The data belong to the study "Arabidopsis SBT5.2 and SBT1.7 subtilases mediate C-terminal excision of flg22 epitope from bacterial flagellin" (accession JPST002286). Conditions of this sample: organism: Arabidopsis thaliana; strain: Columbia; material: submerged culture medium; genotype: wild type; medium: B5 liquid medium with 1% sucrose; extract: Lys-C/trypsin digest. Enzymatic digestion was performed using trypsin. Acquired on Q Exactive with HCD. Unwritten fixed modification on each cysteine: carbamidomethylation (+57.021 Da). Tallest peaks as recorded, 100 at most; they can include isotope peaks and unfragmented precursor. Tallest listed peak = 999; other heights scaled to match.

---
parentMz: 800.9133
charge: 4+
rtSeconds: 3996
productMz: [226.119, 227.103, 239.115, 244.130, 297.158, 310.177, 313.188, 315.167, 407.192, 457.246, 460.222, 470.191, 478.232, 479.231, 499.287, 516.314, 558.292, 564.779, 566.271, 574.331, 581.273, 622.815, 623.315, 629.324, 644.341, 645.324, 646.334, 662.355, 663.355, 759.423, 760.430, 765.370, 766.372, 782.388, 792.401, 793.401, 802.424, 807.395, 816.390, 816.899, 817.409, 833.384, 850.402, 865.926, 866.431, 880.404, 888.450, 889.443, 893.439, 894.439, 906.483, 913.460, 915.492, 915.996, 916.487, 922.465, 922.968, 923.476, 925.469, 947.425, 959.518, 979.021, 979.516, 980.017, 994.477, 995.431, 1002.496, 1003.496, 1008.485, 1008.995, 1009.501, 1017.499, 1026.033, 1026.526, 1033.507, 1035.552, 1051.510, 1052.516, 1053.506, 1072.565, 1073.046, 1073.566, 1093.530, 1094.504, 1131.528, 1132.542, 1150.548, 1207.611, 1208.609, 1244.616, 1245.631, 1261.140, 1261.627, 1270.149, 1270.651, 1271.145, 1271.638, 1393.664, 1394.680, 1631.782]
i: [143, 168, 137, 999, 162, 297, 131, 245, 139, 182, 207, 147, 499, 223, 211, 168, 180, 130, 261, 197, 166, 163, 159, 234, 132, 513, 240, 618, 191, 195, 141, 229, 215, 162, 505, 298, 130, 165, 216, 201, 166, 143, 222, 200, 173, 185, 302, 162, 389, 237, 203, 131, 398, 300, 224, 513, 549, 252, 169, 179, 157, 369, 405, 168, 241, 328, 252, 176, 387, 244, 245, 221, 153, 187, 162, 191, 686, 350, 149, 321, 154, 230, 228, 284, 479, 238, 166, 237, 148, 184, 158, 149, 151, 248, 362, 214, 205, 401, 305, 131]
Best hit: ALADKYPEENLLLVTHGEGVGTTFSTFYK
Certainty: 99%
Precursor error: +5.1 ppm | Share of listed intensity explained: 62% | Cleavages seen: 20 of 28 | Observed mass: 3199.624 Da | Stretches of unproven order: A1-K5, P7-E8, T15-H16, G17-E18, Y28-K29
Fragment matches: 227.103 (internal-PE) | 239.115 (internal-TH) | 244.130 (internal-DK) | 310.177 (y2) | 315.167 (internal-ADK) | 407.192 (internal-DKY) | 457.246 (y3) | 470.191 (internal-PEEN) | 478.232 (internal-ADKY) | 479.231 (internal-ADKY iso1) | 499.287 (b5) | 558.292 (y4) | 566.271 (b10(2+)) | 622.815 (b11(2+)) | 623.315 (b11(2+) iso1) | 644.341 (b6-18) | 645.324 (y5) | 662.355 (b6) | 663.355 (b6 iso1) | 792.401 (y6) | 793.401 (y6 iso1) | 807.395 (y15-18(2+)) | 816.390 (y15(2+)) | 816.899 (y15(2+) iso1) | 865.926 (y16(2+)) | 866.431 (y16(2+) iso1) | 888.450 (b8) | 893.439 (y7) | 894.439 (y7 iso1) | 913.460 (y17-18(2+)) | 922.465 (y17(2+)) | 922.968 (y17(2+) iso1) | 923.476 (y17(2+) iso2) | 979.021 (y18(2+)) | 979.516 (y18(2+) iso1) | 980.017 (y18(2+) iso2) | 994.477 (y8) | 1017.499 (b9) | 1026.033 (b19(2+)) | 1026.526 (b19(2+) iso1) | 1033.507 (y9-18) | 1035.552 (y19(2+)) | 1051.510 (y9) | 1052.516 (y9 iso1) | 1131.528 (b10) | 1207.611 (y11) | 1208.609 (y11 iso1) | 1244.616 (b11) | 1261.140 (y23-18(2+)) | 1270.149 (y23(2+)) | 1270.651 (y23(2+) iso1) | 1271.145 (y23(2+) iso2) | 1271.638 (y23(2+) iso3) | 1393.664 (y13) | 1631.782 (y15)